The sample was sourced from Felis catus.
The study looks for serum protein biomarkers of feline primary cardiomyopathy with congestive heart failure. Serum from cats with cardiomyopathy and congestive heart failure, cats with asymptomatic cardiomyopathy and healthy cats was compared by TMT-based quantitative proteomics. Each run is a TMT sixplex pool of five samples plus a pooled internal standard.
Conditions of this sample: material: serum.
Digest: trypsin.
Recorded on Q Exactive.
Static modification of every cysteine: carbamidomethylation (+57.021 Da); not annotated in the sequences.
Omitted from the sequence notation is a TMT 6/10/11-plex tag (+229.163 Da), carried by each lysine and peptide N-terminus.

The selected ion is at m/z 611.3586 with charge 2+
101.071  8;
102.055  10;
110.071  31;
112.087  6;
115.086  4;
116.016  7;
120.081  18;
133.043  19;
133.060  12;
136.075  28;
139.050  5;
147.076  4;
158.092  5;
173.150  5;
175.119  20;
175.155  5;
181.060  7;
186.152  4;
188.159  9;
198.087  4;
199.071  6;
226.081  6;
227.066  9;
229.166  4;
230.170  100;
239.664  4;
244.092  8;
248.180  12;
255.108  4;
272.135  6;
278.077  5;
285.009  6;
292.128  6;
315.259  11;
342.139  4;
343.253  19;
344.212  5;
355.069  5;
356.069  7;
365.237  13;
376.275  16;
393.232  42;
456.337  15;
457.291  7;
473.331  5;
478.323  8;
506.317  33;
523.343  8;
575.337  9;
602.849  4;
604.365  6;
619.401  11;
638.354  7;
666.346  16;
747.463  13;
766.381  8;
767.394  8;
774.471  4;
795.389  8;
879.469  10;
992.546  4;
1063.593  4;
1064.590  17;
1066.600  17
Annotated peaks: 175.119 [y1 +R], 766.381 [y6], 879.469 [y7 +I], 343.253 [b1 +L], 456.337 [b2 +I], 619.401 [b3 +Y], 747.463 [b4 +Q], 158.092 [y1-NH3], 272.135 [y2-NH3], 315.259 [a1], 602.849 [precursor-NH3(2+)], 101.071 [imm. Q], 112.087 [imm. R-NH3], 136.075 [imm. Y], 230.170 [tag ion]
Top hit: LIYQVSNR
Match confidence: very high
Modifications: only the fixed ones
Formula: C52[13C]4H93N14[15N]O15
Matched intensity: 36%
Bonds covered: 5 of 7
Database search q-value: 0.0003
Order not fixed by the main ion series: V5-N7